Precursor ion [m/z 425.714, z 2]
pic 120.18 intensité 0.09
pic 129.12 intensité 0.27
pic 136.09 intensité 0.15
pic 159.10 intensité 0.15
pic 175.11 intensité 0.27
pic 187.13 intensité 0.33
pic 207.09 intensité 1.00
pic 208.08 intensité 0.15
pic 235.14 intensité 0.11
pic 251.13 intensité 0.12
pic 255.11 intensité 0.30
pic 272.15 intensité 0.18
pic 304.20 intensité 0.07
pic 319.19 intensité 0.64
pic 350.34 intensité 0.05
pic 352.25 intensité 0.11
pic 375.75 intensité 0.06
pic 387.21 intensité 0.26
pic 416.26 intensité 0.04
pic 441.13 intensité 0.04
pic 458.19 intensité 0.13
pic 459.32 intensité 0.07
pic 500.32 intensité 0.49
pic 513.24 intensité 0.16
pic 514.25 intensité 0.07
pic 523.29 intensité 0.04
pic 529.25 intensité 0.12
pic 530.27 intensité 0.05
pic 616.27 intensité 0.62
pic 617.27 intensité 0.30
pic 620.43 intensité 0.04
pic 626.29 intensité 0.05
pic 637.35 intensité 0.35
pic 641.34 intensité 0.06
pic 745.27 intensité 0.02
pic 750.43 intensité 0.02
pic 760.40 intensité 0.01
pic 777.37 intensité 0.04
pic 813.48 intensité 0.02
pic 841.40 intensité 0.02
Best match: SFSAWPR
ID confidence: 99%
Close rivals: none
Modifications: none | Molecular formula: C40H55N11O10 | Share of listed intensity explained: 49% | Cleavages seen: 5 of 6 | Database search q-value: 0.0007 | Neutral mass: 849.413 Da | Order not shown by the fragments: S1-F2
Ions assigned: 120.18 (F immonium), 159.10 (W immonium), 175.11 (y1), 207.09 (a2), 235.14 (b2), 255.11 (y2-17), 272.15 (y2), 304.20 (b3-18), 441.13 (y3-17), 458.19 (y3), 529.25 (y4), 530.27 (y4 M+1), 616.27 (y5), 617.27 (y5 M+1), 745.27 (y6-18)

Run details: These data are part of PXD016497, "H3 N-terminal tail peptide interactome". The sample was obtained from Xenopus laevis. The study asks why the histone variant H3.3, and in particular its serine 31, is required for Xenopus gastrulation. Biotinylated H3.3 N-terminal tail peptides (wild type, S31A, phospho-mimic S31D) were used as baits in pull-downs from interphase or mitotic Xenopus egg extracts to identify proteins attracted or repelled by the S31 change. Sample conditions: material: egg extract; extract: biotinylated H3.3 N-terminal tail peptide pull-down, streptavidin beads. Cleavage enzyme: trypsin. Run on Orbitrap Fusion, fragmented with HCD. Fragment masses are of low resolution, good to about 0.5 m/z.